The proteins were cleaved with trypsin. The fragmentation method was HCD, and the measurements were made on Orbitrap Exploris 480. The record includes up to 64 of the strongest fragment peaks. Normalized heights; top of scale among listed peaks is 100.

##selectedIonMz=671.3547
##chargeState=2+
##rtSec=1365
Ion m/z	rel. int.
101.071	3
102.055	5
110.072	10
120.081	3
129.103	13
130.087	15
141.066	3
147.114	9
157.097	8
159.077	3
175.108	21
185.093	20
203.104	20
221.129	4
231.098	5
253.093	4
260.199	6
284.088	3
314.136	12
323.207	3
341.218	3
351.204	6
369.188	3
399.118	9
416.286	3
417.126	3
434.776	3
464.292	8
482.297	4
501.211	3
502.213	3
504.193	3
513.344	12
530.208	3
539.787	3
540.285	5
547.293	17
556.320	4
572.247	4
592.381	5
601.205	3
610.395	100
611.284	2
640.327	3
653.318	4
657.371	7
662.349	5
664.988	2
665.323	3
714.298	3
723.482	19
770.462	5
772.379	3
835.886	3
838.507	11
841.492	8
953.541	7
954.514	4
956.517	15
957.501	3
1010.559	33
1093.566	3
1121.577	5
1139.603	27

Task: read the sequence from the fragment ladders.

The precursor has m/z 671.3547 and charge 2+, which gives a neutral mass of 1340.695 Da.

Here is the y series, read from the C-terminus and starting from water plus a proton (19.018):
y1 147.114: +128.096 = K
y2 260.199: +113.085 = L/I
y 416.286: +156.087 = tentatively R, or G + V, order unknown
y 513.344: +97.058 = P
y 610.395: +97.051 = P
y 723.482: +113.087 = L/I
y 838.507: +115.025 = D
y 953.541: +115.034 = D
y 1010.559: +57.018 = G
y 1139.603: +129.044 = E
Between the last y ion and the whole peptide (MH+): 202.10 = possibly T + T

b series from the N-terminal end, starting value H+ (1.007):
b2 203.104: +202.097 = tentatively A + M, or C + V, or T + T, order unknown
b 504.193: +301.089 = tentatively D + W, order unknown

These steps get as far as (202.097 Da)EGDDLPP(156.087 Da)LK, leaving the gaps open. L stands for leucine or isoleucine, which have the same mass.

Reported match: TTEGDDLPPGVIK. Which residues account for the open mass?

TT accounts for the 202.097 gap (calc. 202.095).
GV accounts for the 156.087 gap (calc. 156.090).
Peptide mass: 1340.682 Da (calculated).

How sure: 0.99
Assigned peaks:
102.055	Imm-E
129.103	y(1)-H2O
130.087	y(1)-NH3
147.114	y(1)
157.097	internal-GV
175.108	a(2)
185.093	b(2)-H2O
203.104	b(2)
231.098	internal-TE
260.199	y(2)
314.136	b(3)-H2O
351.204	internal-PPGV
416.286	y(4)
417.126	internal-EGDD
464.292	internal-PPGVI
504.193	b(5)
513.344	y(5)
610.395	y(6)
662.349	precursor-H2O^2+
714.298	b(7)-H2O
723.482	y(7)
838.507	y(8)
953.541	y(9)
1010.559	y(10)
1139.603	y(11)